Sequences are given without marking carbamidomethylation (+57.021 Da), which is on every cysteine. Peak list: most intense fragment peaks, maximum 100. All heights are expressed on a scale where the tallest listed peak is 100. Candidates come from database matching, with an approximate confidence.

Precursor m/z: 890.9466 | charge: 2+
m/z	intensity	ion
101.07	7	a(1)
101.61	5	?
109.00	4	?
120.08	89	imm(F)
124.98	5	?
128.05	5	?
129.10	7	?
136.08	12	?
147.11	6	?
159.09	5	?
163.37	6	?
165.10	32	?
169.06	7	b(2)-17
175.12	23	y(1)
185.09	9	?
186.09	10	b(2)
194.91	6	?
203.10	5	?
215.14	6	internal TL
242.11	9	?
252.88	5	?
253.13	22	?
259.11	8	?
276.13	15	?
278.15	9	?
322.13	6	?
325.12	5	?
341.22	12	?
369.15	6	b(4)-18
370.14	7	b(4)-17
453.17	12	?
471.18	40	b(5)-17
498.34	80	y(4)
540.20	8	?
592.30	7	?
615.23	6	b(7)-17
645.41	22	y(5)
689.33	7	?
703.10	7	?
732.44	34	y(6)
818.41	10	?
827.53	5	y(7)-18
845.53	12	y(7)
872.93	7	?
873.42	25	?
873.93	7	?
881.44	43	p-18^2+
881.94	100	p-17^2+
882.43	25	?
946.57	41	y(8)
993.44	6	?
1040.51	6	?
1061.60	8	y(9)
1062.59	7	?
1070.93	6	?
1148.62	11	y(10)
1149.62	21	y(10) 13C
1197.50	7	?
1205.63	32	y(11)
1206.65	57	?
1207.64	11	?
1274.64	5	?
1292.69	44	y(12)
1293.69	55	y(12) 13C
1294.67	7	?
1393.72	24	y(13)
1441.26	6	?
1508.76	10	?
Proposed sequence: QGSNTSGSDTLSFPLLR at M+1 [90%]
Monoisotopic mass: 1778.8799 Da | Intensity explained: 62% | Cleavages seen: 12 of 16 | Protein match: Ankyrin repeat and IBR domain-containing protein 1 (ANKIB1, Q9P2G1) | Position in protein: 436-452 | Organism: Homo sapiens | Order not shown by the fragments: Q1-G2, S3-N4, P14-L16

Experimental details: The sample material stems from Homo sapiens. Recorded for this sample: fraction: 02. Cleavage enzyme: trypsin. Acquired with HCD fragmentation.